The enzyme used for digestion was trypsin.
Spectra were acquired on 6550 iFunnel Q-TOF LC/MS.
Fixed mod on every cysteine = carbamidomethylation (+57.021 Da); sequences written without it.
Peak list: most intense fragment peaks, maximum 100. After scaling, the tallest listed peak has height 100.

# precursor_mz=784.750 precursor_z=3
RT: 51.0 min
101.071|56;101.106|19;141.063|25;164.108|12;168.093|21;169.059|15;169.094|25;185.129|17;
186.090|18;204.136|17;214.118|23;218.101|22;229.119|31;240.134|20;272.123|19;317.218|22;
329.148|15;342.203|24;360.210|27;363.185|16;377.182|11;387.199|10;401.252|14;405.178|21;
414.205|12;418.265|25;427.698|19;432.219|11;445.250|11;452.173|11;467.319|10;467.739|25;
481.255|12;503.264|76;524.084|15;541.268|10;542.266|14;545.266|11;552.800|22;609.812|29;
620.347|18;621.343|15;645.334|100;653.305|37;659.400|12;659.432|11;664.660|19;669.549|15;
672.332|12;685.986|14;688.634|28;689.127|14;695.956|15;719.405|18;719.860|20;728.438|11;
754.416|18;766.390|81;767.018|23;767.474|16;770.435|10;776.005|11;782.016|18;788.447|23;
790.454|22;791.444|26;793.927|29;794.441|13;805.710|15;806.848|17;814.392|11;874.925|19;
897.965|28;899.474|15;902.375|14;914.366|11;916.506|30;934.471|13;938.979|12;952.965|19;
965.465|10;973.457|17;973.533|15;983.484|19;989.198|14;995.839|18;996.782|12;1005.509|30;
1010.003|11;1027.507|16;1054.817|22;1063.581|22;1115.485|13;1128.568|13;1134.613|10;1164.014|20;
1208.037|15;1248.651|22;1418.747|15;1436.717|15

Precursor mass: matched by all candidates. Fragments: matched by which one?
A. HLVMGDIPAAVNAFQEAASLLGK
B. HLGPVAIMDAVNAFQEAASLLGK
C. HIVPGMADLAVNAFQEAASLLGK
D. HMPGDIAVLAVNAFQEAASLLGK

A, namely HLVMGDIPAAVNAFQEAASLLGK.

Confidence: near certain, 99%
Assigned peaks: Q immonium (101.071); K immonium (101.106); y2+ (204.136); int. PAA (240.134); int. EAA (272.123); y3+ (317.218); int. FQE (405.178); b8++ (432.219); b9++ (467.739); b4+ (481.255); b10++ (503.264); b11++ (552.800); b12++ (609.812); b13++ (645.334); b6+ (653.305); y7+ (659.400); b7+ (766.390); y8-H2O+ (770.435); y8+ (788.447); y16++ (793.927); y9-NH3+ (899.474); y9+ (916.506); b9+ (934.471); b19-H2O++ (952.965); b10+ (1005.509); b20-NH3++ (1010.003); y10+ (1063.581); y11+ (1134.613); y12+ (1248.651); y14+ (1418.747); b14+ (1436.717)